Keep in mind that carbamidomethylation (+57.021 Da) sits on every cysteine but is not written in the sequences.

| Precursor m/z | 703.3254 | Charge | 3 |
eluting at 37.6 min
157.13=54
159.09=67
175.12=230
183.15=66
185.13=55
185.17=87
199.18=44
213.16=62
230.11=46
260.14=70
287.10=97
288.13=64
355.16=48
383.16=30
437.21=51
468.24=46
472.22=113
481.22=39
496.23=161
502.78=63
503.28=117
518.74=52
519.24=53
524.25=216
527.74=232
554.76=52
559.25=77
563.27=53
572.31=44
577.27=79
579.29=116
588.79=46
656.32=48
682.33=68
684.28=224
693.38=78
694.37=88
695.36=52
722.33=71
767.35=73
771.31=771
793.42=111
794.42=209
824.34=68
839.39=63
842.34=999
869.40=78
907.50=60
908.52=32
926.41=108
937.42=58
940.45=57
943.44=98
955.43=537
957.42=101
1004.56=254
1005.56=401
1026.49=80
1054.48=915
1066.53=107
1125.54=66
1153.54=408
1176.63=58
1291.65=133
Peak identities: y1 = 175.12, y3 = 437.21, y4 = 524.25, y5 = 684.28, y6 = 771.31, y7 = 842.34, y8 = 955.43, b2 = 288.13, b4 = 496.23, b6 = 722.33, b7 = 869.40, b8 = 926.41, b9 = 1054.48, b9 2+ = 527.74, b10 = 1153.54, b10 2+ = 577.27, y7-H2O = 824.34, y8-H2O = 937.42, y9-NH3 2+ = 519.24, b9-H2O 2+ = 518.74, a2 = 260.14, a4 = 468.24, a10 = 1125.54, LA-CO internal = 157.13, LA internal = 185.13, VL-CO internal = 185.17, VL internal = 213.16, PEFGQ internal = 559.25, immonium W = 159.09
Candidate sequences:
1. TWAHPEFGQVLASCSFDR | confident
Calculated mass: 2106.9582 Da
Precursor mass error: -1.8 ppm
Matched intensity: 65%
Protein's organism: Homo sapiens

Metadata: organism=Homo sapiens. Conditions of this sample: run type: fraction series; strain: Hep3B; material: cells; health: hepatocellular carcinoma; method: Q Exactive, data-dependent LC-MS/MS; fraction: fraction 12. Fragmentation: HCD.